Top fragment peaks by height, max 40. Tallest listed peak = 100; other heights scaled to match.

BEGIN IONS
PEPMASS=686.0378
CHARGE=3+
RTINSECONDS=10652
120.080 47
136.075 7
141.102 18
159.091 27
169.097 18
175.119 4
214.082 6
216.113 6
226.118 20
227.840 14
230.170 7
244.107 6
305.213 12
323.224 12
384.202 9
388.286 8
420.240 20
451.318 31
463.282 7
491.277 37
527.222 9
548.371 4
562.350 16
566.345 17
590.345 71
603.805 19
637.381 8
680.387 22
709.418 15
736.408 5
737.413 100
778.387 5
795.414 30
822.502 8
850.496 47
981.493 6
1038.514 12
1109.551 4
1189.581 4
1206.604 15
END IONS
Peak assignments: 451.318: y1, 566.345: y2, 680.387: y3, 795.414: y4, 981.493: y5, 1038.514: y6, 1109.551: y7, 1206.604: y8, 603.805: y8^2+, 420.240: b1, 491.277: b2, 590.345: b3, 737.413: b4, 850.496: b5, 778.387: y4-NH3, 1189.581: y8-NH3, 463.282: a2, 562.350: a3, 709.418: a4, 822.502: a5, 141.102: internal PA-CO, 169.097: internal PA, 216.113: internal GW-CO, 226.118: internal PAG, 244.107: internal GW, 527.222: internal PAGWD, 120.080: Imm-F, 159.091: Imm-W, 305.213: cleaved tag
Rank 1: [+304.2071]-DAVFIPAGWDNDK[+304.2071], 0.99
Molecular formula: C82[13C]14H144N18[15N]4O27
Monoisotopic mass: 2055.0922 Da
Mass error: -0.3 ppm
Matched intensity: 89%
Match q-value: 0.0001
Taxon: Homo sapiens
Observed mass: 2055.092 Da

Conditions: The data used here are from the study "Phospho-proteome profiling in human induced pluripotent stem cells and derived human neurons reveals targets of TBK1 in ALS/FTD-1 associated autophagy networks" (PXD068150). The sample was prepared from Homo sapiens. Recorded for this sample: method: TMTpro 18-plex, Orbitrap HCD MS2. Enzyme used for proteolysis: trypsin. Spectra were acquired by HCD fragmentation.